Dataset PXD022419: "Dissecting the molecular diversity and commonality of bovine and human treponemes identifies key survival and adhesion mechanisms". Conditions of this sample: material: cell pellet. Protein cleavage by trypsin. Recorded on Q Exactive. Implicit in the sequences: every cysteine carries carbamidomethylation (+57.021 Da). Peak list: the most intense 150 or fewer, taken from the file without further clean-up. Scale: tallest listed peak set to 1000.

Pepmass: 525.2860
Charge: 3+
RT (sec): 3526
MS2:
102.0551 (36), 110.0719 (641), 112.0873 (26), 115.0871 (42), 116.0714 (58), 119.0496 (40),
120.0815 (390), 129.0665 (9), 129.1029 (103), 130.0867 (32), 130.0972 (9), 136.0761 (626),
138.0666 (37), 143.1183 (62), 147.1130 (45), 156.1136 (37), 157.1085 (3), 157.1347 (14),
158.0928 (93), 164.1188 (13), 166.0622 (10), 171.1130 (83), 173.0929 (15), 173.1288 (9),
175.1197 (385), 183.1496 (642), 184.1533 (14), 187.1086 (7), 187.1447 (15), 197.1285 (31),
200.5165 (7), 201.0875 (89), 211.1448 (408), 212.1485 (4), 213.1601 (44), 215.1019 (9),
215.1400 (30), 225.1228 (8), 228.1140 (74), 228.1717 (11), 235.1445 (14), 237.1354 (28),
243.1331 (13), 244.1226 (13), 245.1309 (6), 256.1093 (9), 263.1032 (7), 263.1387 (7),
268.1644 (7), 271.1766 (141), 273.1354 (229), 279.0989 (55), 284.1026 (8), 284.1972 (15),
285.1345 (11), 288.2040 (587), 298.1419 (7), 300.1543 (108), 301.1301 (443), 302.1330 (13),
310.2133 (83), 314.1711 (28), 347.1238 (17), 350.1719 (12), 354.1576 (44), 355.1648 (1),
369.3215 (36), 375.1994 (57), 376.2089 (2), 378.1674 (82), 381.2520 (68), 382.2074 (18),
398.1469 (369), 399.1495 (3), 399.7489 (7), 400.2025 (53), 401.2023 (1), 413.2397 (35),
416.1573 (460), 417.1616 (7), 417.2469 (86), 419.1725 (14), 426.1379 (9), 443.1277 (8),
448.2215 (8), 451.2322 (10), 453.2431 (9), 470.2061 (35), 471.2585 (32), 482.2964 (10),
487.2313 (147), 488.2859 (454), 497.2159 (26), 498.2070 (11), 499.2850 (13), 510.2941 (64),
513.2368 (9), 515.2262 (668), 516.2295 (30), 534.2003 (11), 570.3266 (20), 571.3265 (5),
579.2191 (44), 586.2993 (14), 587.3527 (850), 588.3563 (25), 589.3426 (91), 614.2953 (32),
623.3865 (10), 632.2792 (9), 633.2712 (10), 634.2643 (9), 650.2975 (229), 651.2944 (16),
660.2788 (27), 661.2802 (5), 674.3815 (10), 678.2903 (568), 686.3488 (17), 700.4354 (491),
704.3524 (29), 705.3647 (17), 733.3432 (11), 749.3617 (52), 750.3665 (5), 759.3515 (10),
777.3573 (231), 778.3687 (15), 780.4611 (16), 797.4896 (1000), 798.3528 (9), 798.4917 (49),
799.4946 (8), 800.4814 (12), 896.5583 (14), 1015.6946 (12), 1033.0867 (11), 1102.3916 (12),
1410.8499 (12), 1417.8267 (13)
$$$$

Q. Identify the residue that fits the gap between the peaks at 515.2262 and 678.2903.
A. That is a gap of 163.0641, so it matches tyrosine (Y) (residue mass 163.0633).

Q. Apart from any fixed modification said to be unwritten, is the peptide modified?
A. No.

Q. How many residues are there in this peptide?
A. It has 13 residues.

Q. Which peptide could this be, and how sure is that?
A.
* HYDVYVPLVAEIR - 0.99

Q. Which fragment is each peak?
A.
ion	m/z
y1	175.1197
y2	288.2040
y3	417.2469
y4	488.2859
y5	587.3527
y6	700.4354
y7	797.4896
y8	896.5583
b2	301.1301
b3	416.1573
b4	515.2262
b5	678.2903
b6	777.3573
y1-H2O	157.1085
y1-NH3	158.0928
y2-NH3	271.1766
y4-NH3	471.2585
y5-NH3	570.3266
y7-NH3	780.4611
b3-H2O	398.1469
b4-H2O	497.2159
b5-H2O	660.2788
b6-H2O	759.3515
a2	273.1354
a4	487.2313
a5	650.2975
a6	749.3617
internal VA-CO	143.1183
internal VA	171.1130
internal AE-CO	173.0929
internal PL-CO	183.1496
internal DV-CO	187.1086
internal VP	197.1285
internal AE	201.0875
internal PL	211.1448
internal LV	213.1601
internal DV	215.1019
internal EI-CO	215.1400
internal EI-H2O	225.1228
internal VY-CO	235.1445
internal EI	243.1331
internal VY	263.1387
internal YD	279.0989
internal LVA	284.1972
internal VAE	300.1543
internal VPL	310.2133
internal AEI	314.1711
internal YDV	378.1674
internal PLVA	381.2520
internal LVAE	413.2397
internal PLVAE	510.2941
Imm-E	102.0551
Imm-H	110.0719
Imm-R-NH3	112.0873
Imm-Y	136.0761
internal PL-CO isotope	184.1533
internal PL isotope	212.1485
b2 isotope	302.1330
b3-H2O isotope	399.1495
b3 isotope	417.1616
b4 isotope	516.2295
y5-NH3 isotope	571.3265
y5 isotope	588.3563
b5-H2O isotope	661.2802
a6 isotope	750.3665
y7 isotope	798.4917
y7 2nd isotope	799.4946

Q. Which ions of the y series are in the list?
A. y1, y2, y3, y4, y5, y6, y7 and y8.

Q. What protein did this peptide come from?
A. Oligopeptidase F (pepF, A0A0B7GXV6, Treponema phagedenis), residues 309 to 321.

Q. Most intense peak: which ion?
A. Ion y7 is the peak at m/z 797.4896: the last 7 residues (PLVAEIR), charge 1+.

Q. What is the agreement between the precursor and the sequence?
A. Error +3.9 ppm vs. calculated m/z 525.2840.